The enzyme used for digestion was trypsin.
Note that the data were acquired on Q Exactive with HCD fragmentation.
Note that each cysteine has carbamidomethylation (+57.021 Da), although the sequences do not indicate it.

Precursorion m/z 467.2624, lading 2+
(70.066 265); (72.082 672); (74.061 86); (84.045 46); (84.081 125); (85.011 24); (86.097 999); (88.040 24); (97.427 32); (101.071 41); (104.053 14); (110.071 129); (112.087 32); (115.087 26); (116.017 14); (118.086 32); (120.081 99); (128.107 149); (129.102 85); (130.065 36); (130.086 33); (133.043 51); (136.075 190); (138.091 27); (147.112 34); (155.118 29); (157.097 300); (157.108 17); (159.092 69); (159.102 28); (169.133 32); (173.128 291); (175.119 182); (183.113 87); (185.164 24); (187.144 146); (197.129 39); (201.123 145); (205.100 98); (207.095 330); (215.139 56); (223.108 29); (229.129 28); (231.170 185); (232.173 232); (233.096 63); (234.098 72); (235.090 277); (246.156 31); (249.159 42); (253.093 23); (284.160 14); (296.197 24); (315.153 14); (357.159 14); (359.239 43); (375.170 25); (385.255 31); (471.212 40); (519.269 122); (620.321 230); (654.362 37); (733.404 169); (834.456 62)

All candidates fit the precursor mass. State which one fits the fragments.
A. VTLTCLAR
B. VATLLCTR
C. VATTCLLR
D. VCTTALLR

A
The matched b and y ions number 8 for A, 2 for B, 2 for C and 2 for D.

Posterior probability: 0.99
Ion assignments: 86.097 = imm. L/I, 72.082 = imm. V, 173.128 = a2, 620.321 = y5, 175.119 = y1, 733.404 = y6, 187.144 = int(TL-CO), 201.123 = b2, 519.269 = y4, 183.113 = b2-H2O, 74.061 = imm. T, 834.456 = y7, 215.139 = int(TL), 133.043 = imm. C(cam), 359.239 = y3, 197.129 = int(TL-H2O), 112.087 = imm. R-NH3, 246.156 = y2, 229.129 = y2-NH3, 375.170 = int(LTC), 296.197 = b3-H2O, 157.108 = y1-H2O, 357.159 = int(LTC-H2O)